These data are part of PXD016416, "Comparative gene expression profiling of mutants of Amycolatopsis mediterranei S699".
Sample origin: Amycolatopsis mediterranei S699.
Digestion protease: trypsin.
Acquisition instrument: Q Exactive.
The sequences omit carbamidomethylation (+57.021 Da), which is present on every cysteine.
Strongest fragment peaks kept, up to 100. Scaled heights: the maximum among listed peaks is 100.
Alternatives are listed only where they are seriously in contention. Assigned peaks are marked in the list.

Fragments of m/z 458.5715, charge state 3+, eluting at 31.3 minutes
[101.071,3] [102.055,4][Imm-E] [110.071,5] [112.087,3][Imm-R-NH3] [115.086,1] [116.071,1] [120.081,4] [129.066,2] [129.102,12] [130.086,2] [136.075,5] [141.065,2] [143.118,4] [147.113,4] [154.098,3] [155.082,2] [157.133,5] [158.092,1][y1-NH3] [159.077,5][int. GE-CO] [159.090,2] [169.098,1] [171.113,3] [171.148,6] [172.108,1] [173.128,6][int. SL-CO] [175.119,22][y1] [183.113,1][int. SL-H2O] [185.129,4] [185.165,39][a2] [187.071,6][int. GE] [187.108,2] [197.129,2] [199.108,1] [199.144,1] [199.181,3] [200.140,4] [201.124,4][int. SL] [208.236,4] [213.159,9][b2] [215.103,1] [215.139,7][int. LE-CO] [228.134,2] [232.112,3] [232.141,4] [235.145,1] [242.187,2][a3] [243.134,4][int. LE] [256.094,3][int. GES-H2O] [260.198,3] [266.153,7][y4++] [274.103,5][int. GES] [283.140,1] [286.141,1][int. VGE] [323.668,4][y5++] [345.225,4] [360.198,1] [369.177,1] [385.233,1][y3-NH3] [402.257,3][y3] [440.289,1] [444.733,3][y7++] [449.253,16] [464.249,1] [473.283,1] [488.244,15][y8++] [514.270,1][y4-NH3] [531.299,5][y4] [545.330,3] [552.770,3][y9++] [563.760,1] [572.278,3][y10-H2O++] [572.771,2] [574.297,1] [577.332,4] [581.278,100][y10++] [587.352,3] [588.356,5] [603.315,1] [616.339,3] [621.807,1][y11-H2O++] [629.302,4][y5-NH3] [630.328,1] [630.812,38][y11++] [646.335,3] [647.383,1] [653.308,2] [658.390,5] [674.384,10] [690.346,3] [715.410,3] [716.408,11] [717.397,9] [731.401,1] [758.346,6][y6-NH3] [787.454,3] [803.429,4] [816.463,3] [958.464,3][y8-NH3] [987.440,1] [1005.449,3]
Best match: IVGESLEDEARR - 99%
Modified residues: none | Formula: C56H96N18O22 | Cleavages seen: 9 of 11 | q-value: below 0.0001 | Organism: Amycolatopsis mediterranei | Observed mass: 1372.693 Da
Further peaks fit a co-eluting peptide: QAGAELLGR/2 at m/z 457.76, with 232.141 [y2], 345.225 [y3], 587.352 [y5], 658.390 [y6], 715.410 [y7]